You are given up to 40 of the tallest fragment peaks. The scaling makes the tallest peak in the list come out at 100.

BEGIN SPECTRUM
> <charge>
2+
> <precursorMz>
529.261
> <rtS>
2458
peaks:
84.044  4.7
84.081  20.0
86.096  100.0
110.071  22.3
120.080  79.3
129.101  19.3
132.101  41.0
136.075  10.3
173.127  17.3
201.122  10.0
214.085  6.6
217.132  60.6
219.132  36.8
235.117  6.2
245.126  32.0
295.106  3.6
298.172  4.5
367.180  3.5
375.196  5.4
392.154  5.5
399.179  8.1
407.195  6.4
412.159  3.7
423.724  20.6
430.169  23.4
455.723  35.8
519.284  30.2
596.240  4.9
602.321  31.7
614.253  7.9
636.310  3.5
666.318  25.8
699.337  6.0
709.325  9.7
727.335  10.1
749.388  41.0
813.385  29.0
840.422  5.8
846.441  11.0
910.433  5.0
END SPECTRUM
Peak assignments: 132.101 y1 +I; 219.132 y2 +S; 519.284 y5 +GSR; 666.318 y6 +M(+15.99); 813.385 y7 +F; 407.195 y7²⁺; 910.433 y8 +P; 455.723 y8²⁺; 245.126 b2 +FP; 201.122 y2-H2O; 602.321 y6-CH4SO; 749.388 y7-CH4SO; 375.196 y7-CH4SO²⁺; 846.441 y8-CH4SO; 423.724 y8-CH4SO²⁺; 217.132 a2; 86.096 imm L/I; 120.080 imm F
Likeliest peptide: FPFM(+15.99)GSRSI - 0.99
PTMs: oxidation on M4
Cleavages seen: 6 of 8
Precursor neutral mass: 1056.507 Da
Order taken from the database: G5-R7

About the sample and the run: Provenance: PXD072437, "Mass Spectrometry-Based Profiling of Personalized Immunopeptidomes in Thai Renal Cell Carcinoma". Species: Homo sapiens. Sample conditions: material: kidney tumour tissue; clinical group: renal cell carcinoma; extract: HLA class I immunopeptides (W6/32 immunoprecipitation); fraction: 6. There was no protease digestion in this experiment. The instrument used was Q Exactive HF.